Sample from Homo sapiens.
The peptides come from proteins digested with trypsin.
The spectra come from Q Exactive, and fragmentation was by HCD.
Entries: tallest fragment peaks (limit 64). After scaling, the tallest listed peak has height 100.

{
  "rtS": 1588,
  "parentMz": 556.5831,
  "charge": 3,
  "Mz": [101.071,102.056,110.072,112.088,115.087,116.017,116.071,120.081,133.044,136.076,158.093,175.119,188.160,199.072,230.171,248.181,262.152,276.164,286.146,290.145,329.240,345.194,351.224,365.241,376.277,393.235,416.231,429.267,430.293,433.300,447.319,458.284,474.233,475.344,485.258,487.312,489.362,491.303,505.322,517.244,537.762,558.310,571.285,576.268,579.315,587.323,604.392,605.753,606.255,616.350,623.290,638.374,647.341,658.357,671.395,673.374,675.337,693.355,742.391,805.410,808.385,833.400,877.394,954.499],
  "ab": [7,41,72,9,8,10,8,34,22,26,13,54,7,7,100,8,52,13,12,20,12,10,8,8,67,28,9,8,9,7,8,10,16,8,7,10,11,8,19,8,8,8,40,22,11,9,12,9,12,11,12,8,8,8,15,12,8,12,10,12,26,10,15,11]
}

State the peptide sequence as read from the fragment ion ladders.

Charge 3+ and m/z 556.5831 put the neutral mass of the precursor at 1666.727 Da.

y-ion ladder, read starting at the C-terminus, from H2O plus a proton (19.018):
y1 175.119: +156.101 = R
y2 262.152: +87.033 = S
y4 474.233: +212.081 = a gap (could be D + P, in either order)
y5 571.285: +97.052 = P
Beyond the last y ion, up to the whole peptide (MH+): 1096.45 = an unassigned stretch

The b ions, taken from the N-terminus, build up from a proton (1.007):
b1 393.235: +392.228 = Y with the terminal +229.16
b2 579.315: +186.080 = W
b3 693.355: +114.040 = N
b4 808.385: +115.030 = D

Across the two ladders, b 808.385 to the complement of y 571.285: 289.07 = a gap (could be C(+57.02) + E, in either order)

Together the steps give [TMT6plex]-YWND[289.07 Da]P[212.081 Da]SR, with each open stretch written as its mass.

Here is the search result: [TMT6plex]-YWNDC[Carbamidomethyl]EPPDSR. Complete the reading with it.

289.07 = C[Carbamidomethyl]E (calculated 289.073)
212.081 = PD (calculated 212.080)
Whole peptide: calculated 1666.725 Da, measured 1666.727.

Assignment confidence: confident
Identified fragments: 102.056 = immonium E; 112.088 = immonium R-NH3; 133.044 = immonium C(cam); 136.076 = immonium Y; 158.093 = y1-NH3; 175.119 = y1; 230.171 = whole tag; 262.152 = y2; 286.146 = y5²⁺; 365.241 = a1; 393.235 = b1; 474.233 = y4; 571.285 = y5; 579.315 = b2; 693.355 = b3; 808.385 = b4